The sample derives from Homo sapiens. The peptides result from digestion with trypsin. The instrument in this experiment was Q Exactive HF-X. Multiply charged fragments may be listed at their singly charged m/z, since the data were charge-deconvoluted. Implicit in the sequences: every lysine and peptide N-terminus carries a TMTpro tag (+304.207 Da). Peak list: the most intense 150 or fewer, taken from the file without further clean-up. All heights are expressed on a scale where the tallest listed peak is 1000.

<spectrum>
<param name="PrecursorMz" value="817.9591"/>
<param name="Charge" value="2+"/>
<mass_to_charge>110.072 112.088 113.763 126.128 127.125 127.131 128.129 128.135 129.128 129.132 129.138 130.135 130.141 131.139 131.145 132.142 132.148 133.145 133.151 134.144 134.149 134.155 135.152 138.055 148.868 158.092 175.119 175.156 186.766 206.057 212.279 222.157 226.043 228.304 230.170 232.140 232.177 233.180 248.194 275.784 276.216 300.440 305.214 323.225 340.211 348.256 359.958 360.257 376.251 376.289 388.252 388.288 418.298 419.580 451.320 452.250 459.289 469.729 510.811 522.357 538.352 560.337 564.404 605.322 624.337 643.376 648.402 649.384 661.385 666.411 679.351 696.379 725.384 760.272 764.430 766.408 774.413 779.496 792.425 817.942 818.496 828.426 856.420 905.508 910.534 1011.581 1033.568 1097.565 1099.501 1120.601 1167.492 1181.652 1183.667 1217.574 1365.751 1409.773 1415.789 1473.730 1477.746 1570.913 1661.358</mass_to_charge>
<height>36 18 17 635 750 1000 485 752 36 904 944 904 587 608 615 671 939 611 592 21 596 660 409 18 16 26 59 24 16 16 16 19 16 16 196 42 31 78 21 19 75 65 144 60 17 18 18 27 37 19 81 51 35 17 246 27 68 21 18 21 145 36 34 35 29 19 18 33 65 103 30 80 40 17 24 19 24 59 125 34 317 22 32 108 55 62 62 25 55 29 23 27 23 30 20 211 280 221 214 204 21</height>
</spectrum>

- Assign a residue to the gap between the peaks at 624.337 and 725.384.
  The distance between the peaks is 101.047, which fits the residue mass of threonine (T), 101.048.

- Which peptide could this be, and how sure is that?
  M[+15.9949]ATTMIQSK
Reliability: confident

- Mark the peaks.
  - reporter ion, 126.128
- reporter ion, 127.125
- reporter ion, 127.131
- reporter ion, 128.129
- reporter ion, 128.135
- reporter ion, 129.128
- reporter ion, 129.132
- reporter ion, 129.138
- reporter ion, 130.135
- reporter ion, 130.141
- reporter ion, 131.139
- reporter ion, 131.145
- reporter ion, 132.142
- reporter ion, 132.148
- reporter ion, 133.145
- reporter ion, 133.151
- reporter ion, 134.144
- reporter ion, 134.149
- reporter ion, 134.155
- reporter ion, 135.152
- intact tag, 305.214
- y1, 451.320
- b1, 452.250
- b2-CH4SO, 459.289
- y2, 538.352
- b3-CH4SO, 560.337
- b3, 624.337
- y3-H2O, 648.402
- y3-NH3, 649.384
- b4-CH4SO, 661.385
- y3, 666.411
- b4, 725.384
- y4, 779.496
- b5-CH4SO, 792.425
- a5, 828.426
- b5, 856.420
- b6-CH4SO, 905.508
- y5, 910.534
- y6, 1011.581
- b7-CH4SO, 1033.568
- b7, 1097.565
- b8-CH4SO, 1120.601
- y8, 1183.667

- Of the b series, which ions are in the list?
  b1, b3, b4, b5 and b7.